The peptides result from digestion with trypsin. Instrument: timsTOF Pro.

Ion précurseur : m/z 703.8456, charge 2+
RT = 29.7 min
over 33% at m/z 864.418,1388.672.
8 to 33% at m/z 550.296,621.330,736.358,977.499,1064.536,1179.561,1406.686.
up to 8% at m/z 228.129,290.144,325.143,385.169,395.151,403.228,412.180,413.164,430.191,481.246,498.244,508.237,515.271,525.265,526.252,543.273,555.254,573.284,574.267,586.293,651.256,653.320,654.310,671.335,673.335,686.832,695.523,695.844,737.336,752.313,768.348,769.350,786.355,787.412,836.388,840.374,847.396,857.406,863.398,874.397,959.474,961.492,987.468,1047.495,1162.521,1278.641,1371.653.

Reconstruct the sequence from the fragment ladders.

The precursor appears at m/z 703.8456 with charge 2+; its neutral mass is 1405.677 Da.

Reading from the C-terminal end, the y series starts at water plus a proton (19.018):
y2 290.144: +271.126 = a mass that would fit D + R
y3 403.228: +113.084 = L/I
y4 550.296: +147.068 = F
y5 621.330: +71.034 = A
y6 736.358: +115.028 = D
y7 864.418: +128.060 = Q
y8 977.499: +113.081 = L/I
y9 1064.536: +87.037 = S
y10 1179.561: +115.025 = D
y11 1278.641: +99.080 = V
What is left from the last y ion to MH+: 128.04 = Q

b-ion ladder, read starting at the N-terminus, from a single proton (1.007):
b? 430.191: +429.184 = an open gap
b? 543.273: +113.082 = L/I
b? 671.335: +128.062 = Q
b? 786.355: +115.020 = D
b? 857.406: +71.051 = A

These singly charged ions give only part of the sequence: QVDSLQDAFL{271.126}. L = Leu or Ile.

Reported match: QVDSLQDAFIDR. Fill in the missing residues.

- DR: calculated 271.128, observed 271.126
The whole peptide comes to 1405.684 Da, against 1405.677 measured.

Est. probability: 99%
Annotation: 290.144 y2, 403.228 y3, 550.296 y4, 621.330 y5, 736.358 y6, 864.418 y7, 977.499 y8, 1064.536 y9, 1179.561 y10, 1278.641 y11, 430.191 b4, 543.273 b5, 671.335 b6, 786.355 b7, 857.406 b8, 847.396 y7-NH3, 1047.495 y9-NH3, 1162.521 y10-NH3, 412.180 b4-H2O, 413.164 b4-NH3, 525.265 b5-H2O, 526.252 b5-NH3, 653.320 b6-H2O, 654.310 b6-NH3, 768.348 b7-H2O, 840.374 b8-NH3, 1406.686 prec